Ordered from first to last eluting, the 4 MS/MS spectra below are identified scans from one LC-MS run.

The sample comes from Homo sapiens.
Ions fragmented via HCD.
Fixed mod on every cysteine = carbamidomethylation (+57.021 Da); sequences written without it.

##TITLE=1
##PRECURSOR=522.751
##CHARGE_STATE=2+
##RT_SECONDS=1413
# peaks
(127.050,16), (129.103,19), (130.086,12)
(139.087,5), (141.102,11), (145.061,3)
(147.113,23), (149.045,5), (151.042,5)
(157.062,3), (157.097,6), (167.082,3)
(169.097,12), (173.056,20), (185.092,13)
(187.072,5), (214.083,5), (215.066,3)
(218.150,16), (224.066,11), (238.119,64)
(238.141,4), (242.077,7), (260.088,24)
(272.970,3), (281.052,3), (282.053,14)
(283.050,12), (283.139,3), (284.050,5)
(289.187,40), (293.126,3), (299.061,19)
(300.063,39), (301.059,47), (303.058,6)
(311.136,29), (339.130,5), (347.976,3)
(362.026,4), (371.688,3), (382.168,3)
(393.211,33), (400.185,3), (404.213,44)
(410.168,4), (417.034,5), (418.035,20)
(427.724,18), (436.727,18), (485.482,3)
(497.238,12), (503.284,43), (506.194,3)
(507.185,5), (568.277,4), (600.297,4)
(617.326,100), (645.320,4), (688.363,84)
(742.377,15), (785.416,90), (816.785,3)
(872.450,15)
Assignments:
* 147.113 = y1+
* 218.150 = y2+
* 289.187 = y3+
* 404.213 = y4+
* 503.284 = y5+
* 617.326 = y6+
* 688.363 = y7+
* 785.416 = y8+
* 393.211 = y8++
* 872.450 = y9+
* 436.727 = y9++
* 173.056 = b2+
* 260.088 = b3+
* 129.103 = y1-H2O+
* 130.086 = y1-NH3+
* 600.297 = y6-NH3+
* 427.724 = y9-H2O++
* 242.077 = b3-H2O+
* 339.130 = b4-H2O+
* 410.168 = b5-H2O+
* 145.061 = a2+
* 141.102 = int(PA-CO)
* 157.097 = int(SP-CO)
* 167.082 = int(SP-H2O)
* 169.097 = int(PA)
* 185.092 = int(SP)
* 187.072 = int(DA)
* 283.139 = int(PAN)
* 400.185 = int(ANVD)
* 497.238 = int(PANVD)
* 568.277 = int(PANVDA)
Match: GDSPANVDAAK [99%]

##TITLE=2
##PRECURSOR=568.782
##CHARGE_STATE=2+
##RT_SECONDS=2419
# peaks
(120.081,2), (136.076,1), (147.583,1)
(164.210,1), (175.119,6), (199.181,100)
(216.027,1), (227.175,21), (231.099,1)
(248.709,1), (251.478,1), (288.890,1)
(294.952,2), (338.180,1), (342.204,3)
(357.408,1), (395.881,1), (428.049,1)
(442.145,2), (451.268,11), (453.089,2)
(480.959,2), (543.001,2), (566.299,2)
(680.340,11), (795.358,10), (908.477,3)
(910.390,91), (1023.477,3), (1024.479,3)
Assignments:
* 175.119 = y1+
* 338.180 = y2+
* 451.268 = y3+
* 566.299 = y4+
* 680.340 = y5+
* 795.358 = y6+
* 910.390 = y7+
* 1023.477 = y8+
* 227.175 = b2+
* 342.204 = b3+
* 199.181 = a2+
* 136.076 = imm. Y
* 1024.479 = y8+ 13C
Match: LIDDNDLYR [99%]

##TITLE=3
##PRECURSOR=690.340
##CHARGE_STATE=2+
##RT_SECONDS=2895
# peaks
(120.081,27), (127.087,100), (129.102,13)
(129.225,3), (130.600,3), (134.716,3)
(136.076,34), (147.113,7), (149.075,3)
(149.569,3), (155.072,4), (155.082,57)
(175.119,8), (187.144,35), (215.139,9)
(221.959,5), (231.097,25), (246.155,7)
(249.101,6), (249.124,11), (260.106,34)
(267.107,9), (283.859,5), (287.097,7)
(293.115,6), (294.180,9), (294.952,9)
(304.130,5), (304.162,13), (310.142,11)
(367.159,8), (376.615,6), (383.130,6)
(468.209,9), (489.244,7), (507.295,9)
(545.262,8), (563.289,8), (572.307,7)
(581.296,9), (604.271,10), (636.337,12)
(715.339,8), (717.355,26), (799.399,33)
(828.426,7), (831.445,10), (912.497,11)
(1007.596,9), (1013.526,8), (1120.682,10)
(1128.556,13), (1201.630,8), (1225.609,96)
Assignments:
* 147.113 = y1+
* 294.180 = y2+
* 507.295 = y5+
* 636.337 = y6+
* 799.399 = y7+
* 912.497 = y8+
* 1013.526 = y9+
* 1128.556 = y10+
* 1225.609 = y11+
* 155.082 = b2+
* 367.159 = b4+
* 468.209 = b5+
* 581.296 = b6+
* 129.102 = y1-H2O+
* 563.289 = b6-H2O+
* 127.087 = a2+
* 187.144 = int(TL-CO)
* 215.139 = int(TL)
* 293.115 = int(YE)
* 310.142 = int(PPD)
* 120.081 = imm. F
* 136.076 = imm. Y
Match: GPPDTLYEGGVFK [90%]

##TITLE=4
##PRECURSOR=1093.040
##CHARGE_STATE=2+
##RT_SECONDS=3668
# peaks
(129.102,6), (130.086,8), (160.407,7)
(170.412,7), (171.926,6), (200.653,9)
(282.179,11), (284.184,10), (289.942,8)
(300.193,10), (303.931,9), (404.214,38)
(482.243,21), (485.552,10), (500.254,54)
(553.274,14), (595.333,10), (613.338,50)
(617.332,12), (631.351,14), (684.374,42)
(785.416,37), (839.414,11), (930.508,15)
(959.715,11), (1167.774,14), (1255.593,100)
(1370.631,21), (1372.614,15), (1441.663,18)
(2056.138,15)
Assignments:
* 404.214 = y4+
* 617.332 = y6+
* 785.416 = y8+
* 1255.593 = y13+
* 1370.631 = y14+
* 1441.663 = y15+
* 300.193 = b3+
* 631.351 = b6+
* 930.508 = b9+
* 129.102 = y1-H2O+
* 130.086 = y1-NH3+
* 282.179 = b3-H2O+
* 613.338 = b6-H2O+
Match: ISVISMLADPNGDSPANVDAAK [90%]